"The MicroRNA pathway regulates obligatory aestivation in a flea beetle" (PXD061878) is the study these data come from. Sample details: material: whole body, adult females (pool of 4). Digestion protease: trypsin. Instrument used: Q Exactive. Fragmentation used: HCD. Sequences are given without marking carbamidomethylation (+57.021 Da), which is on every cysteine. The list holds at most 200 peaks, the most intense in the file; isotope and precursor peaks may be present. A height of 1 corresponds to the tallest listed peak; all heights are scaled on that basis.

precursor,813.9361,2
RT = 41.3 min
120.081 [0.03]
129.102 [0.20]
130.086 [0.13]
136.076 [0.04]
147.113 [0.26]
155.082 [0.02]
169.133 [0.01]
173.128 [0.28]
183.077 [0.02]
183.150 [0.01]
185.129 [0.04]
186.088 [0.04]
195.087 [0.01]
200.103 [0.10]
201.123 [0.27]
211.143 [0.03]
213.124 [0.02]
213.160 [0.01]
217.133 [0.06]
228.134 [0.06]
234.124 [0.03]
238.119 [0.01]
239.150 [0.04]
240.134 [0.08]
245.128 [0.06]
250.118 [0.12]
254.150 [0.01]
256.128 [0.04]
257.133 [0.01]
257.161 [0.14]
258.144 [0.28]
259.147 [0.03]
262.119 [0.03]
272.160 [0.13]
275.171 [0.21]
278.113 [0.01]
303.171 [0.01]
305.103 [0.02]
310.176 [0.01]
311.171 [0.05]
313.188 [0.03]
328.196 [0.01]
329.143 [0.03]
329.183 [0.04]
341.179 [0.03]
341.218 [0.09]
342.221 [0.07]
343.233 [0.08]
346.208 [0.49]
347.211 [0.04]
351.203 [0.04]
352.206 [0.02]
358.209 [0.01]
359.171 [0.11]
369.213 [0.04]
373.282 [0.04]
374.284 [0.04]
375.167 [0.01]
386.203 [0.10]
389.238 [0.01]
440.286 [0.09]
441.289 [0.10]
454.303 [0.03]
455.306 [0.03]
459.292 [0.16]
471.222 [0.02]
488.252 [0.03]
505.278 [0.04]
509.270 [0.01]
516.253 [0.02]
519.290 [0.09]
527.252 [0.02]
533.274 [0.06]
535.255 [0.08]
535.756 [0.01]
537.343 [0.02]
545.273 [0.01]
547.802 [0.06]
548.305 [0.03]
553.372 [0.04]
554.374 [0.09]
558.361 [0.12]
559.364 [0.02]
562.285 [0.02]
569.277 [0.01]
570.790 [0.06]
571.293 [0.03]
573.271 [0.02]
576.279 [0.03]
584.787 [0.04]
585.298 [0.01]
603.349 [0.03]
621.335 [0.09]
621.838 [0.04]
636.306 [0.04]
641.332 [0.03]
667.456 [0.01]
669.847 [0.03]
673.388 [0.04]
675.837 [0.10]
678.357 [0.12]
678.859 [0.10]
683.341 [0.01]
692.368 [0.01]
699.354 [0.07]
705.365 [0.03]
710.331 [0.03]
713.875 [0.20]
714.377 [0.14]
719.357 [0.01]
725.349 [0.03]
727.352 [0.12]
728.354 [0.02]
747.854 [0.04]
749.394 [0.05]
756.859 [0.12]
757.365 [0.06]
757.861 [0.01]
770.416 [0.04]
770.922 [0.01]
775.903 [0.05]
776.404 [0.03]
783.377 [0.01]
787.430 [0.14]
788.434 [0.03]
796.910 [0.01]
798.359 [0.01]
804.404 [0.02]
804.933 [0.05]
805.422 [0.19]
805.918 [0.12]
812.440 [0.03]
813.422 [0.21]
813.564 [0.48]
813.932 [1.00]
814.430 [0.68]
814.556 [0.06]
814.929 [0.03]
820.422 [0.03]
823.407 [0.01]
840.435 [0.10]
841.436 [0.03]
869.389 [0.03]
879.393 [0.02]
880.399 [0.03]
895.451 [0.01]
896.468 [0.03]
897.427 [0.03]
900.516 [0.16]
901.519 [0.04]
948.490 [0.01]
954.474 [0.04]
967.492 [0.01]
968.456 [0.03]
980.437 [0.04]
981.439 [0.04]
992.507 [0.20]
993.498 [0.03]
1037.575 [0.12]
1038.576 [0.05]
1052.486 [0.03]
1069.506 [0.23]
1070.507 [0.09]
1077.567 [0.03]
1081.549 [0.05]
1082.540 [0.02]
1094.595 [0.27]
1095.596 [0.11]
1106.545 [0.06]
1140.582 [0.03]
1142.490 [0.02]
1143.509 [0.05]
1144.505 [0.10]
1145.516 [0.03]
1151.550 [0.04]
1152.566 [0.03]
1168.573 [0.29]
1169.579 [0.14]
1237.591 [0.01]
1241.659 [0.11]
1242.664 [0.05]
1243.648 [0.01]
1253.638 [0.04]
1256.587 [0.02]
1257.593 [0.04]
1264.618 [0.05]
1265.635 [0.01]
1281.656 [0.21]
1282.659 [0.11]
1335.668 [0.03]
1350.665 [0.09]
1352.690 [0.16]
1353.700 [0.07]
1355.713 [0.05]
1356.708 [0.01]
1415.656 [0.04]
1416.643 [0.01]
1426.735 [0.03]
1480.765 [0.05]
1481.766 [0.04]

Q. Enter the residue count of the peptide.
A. Residue count: 15.

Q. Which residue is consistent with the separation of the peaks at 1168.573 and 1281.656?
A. Observed difference: 113.083. Matching residue: leucine or isoleucine (L/I). Residue mass: 113.084.

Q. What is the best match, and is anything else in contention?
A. SLANFGHLNDVIAQK, high, 99%

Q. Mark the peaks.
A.
m/z 120.081: Imm-F
m/z 129.102: y1-H2O
m/z 130.086: y1-NH3
m/z 147.113: y1
m/z 173.128: a2
m/z 185.129: LA internal
m/z 186.088: AN internal
m/z 195.087: GH internal
m/z 200.103: AQ internal
m/z 201.123: b2
m/z 213.160: VI internal
m/z 228.134: LN internal
m/z 234.124: NF-CO internal
m/z 254.150: b3-H2O
m/z 257.161: y2-H2O
m/z 258.144: y2-NH3
m/z 259.147: y2-NH3 isotope
m/z 262.119: NF internal
m/z 272.160: b3
m/z 275.171: y2
m/z 313.188: IAQ internal
m/z 328.196: y3-H2O
m/z 329.143: NDV internal
m/z 329.183: y3-NH3
m/z 346.208: y3
m/z 347.211: y3 isotope
m/z 358.209: a4
m/z 386.203: b4
m/z 459.292: y4
m/z 505.278: a5
m/z 519.290: y9²⁺
m/z 533.274: b5
m/z 535.255: b10²⁺
m/z 535.756: b10²⁺ isotope
m/z 547.802: y10²⁺
m/z 548.305: y10²⁺ isotope
m/z 558.361: y5
m/z 559.364: y5 isotope
m/z 573.271: b6-NH3
m/z 576.279: b11-NH3²⁺
m/z 584.787: b11²⁺
m/z 621.335: y11²⁺
m/z 621.838: y11²⁺ isotope
m/z 641.332: b12²⁺
m/z 669.847: y12-NH3²⁺
m/z 673.388: y6
m/z 678.357: y12²⁺
m/z 678.859: y12²⁺ isotope
m/z 699.354: a7
m/z 705.365: y13-NH3²⁺
m/z 710.331: b7-NH3
m/z 713.875: y13²⁺
m/z 714.377: y13²⁺ isotope
m/z 727.352: b7
m/z 728.354: b7 isotope
m/z 770.416: y14²⁺
m/z 770.922: y14²⁺ isotope
m/z 787.430: y7
m/z 788.434: y7 isotope
m/z 804.933: precursor-H2O²⁺
m/z 805.422: precursor-NH3²⁺
m/z 805.918: precursor-NH3²⁺ isotope
m/z 812.440: a8
m/z 813.932: precursor²⁺
m/z 814.430: precursor²⁺ isotope
m/z 814.929: precursor²⁺ 2nd isotope
m/z 823.407: b8-NH3
m/z 840.435: b8
m/z 841.436: b8 isotope
m/z 900.516: y8
m/z 901.519: y8 isotope
m/z 954.474: b9
m/z 1037.575: y9
m/z 1038.576: y9 isotope
m/z 1052.486: b10-NH3
m/z 1069.506: b10
m/z 1070.507: b10 isotope
m/z 1077.567: y10-NH3
m/z 1094.595: y10
m/z 1095.596: y10 isotope
m/z 1140.582: a11
m/z 1151.550: b11-NH3
m/z 1168.573: b11
m/z 1169.579: b11 isotope
m/z 1241.659: y11
m/z 1242.664: y11 isotope
m/z 1281.656: b12
m/z 1282.659: b12 isotope
m/z 1335.668: b13-NH3
m/z 1352.690: b13
m/z 1353.700: b13 isotope
m/z 1355.713: y12
m/z 1356.708: y12 isotope
m/z 1426.735: y13
m/z 1480.765: b14
m/z 1481.766: b14 isotope

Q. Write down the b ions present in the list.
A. b2, b3, b4, b5, b7, b8, b9, b10, b11, b12, b13 and b14.